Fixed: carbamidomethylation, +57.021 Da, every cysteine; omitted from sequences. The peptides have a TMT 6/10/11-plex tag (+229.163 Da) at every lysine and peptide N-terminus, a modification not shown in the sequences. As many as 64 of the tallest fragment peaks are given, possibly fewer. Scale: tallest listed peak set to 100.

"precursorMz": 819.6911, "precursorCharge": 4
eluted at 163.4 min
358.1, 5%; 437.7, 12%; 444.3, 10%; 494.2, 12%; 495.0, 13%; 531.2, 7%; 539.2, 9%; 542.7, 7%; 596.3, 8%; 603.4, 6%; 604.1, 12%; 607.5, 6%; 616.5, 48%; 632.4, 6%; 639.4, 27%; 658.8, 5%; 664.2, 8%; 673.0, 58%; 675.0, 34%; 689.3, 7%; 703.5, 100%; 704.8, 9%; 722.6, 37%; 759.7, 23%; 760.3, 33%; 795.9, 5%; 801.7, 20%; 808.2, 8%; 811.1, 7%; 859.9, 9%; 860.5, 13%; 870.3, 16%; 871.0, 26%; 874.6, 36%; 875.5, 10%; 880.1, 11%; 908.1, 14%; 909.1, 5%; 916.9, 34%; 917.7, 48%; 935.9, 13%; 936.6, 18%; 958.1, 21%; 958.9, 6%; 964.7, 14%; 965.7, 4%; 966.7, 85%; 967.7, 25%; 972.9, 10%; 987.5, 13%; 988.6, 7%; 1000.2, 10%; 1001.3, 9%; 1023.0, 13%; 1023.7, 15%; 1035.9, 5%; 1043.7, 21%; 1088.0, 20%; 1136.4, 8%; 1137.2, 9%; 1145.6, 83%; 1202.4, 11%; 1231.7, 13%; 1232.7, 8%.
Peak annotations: {"604.1": "y_8++", "675.0": "y_10++", "703.5": "y_11++", "760.3": "y_12++", "859.9": "y_14++", "916.9": "y_15++", "966.7": "y_16++", "1023.0": "y_17++", "1088.0": "y_18++", "1145.6": "y_19++", "801.7": "y_20+++", "444.3": "b_2", "531.2": "b_3", "632.4": "b_4", "689.3": "b_5", "874.6": "b_7", "987.5": "b_8", "1231.7": "b_10", "616.5": "b_10++", "673.0": "b_11++", "722.6": "b_12++", "935.9": "b_16++", "964.7": "b_17++", "1000.2": "b_18++", "1035.9": "b_19++", "908.1": "y_15-H2O++", "875.5": "b_7 isotope", "988.6": "b_8 isotope", "1232.7": "b_10 isotope"}
Possible sequences:
#1 TISTGGQIDEIVNSLLGAAEDKDESVR [99%]
Modified residues: only the fixed ones; Precursor mass error: +1.7 ppm

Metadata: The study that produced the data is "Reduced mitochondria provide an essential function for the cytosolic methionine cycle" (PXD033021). This sample is of Paratrimastix pyriformis origin. Sample conditions: material: cells; tmt channels: differential centrifugation subcellular fractions (LOPIT). Protein digestion was performed with trypsin. Run on Orbitrap Fusion, fragmented with CID. MS2 resolution: low (0.5 m/z tolerance).